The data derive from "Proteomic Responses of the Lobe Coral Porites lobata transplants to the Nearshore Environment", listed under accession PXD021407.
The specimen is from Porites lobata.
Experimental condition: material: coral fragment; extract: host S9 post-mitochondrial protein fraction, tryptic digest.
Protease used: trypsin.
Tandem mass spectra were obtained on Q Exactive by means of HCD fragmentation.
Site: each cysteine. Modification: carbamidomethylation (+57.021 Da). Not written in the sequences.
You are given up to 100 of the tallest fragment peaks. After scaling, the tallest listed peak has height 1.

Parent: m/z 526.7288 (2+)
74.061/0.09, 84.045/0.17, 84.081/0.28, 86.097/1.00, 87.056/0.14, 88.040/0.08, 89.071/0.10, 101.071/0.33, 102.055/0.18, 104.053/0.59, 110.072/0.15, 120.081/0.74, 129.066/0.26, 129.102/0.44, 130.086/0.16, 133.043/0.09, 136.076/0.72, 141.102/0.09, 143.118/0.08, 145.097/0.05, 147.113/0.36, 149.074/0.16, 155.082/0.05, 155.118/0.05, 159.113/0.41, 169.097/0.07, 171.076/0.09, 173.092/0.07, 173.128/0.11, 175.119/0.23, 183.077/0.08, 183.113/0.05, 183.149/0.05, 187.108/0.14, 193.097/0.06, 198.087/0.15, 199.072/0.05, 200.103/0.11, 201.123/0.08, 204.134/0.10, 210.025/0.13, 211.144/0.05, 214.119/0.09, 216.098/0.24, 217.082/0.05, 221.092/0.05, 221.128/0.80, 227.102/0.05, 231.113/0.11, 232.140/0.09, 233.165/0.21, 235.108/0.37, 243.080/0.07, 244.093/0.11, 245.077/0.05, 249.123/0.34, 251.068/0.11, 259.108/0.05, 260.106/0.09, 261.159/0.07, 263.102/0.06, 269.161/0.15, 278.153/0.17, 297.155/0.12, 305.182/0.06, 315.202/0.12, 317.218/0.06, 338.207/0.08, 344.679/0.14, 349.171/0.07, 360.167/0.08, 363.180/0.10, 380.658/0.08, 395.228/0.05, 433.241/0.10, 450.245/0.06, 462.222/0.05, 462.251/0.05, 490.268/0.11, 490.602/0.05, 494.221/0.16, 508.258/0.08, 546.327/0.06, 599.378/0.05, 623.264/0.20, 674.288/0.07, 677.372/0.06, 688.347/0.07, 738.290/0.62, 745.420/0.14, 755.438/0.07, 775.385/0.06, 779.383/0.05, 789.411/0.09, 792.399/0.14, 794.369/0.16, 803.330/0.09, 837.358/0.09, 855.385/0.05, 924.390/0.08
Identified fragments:
84.045	E-H2O immonium
88.040	D immonium
101.071	a2
102.055	E immonium
104.053	M immonium
129.066	b2
175.119	y1
198.087	b3-H2O
216.098	b3
232.140	y2
297.155	b4-H2O
363.180	y3
494.221	y4
623.264	y5
738.290	y6
837.358	y7
924.390	y8
Suggested sequence: GASVDEMMGR (0.99)
Mods: none | Monoisotopic mass: 1051.4427 Da | Explained intensity: 24% | Backbone bonds with an ion: 8 of 9 | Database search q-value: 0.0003 | Measured neutral mass: 1051.443 Da | Order taken from the database: G1-A2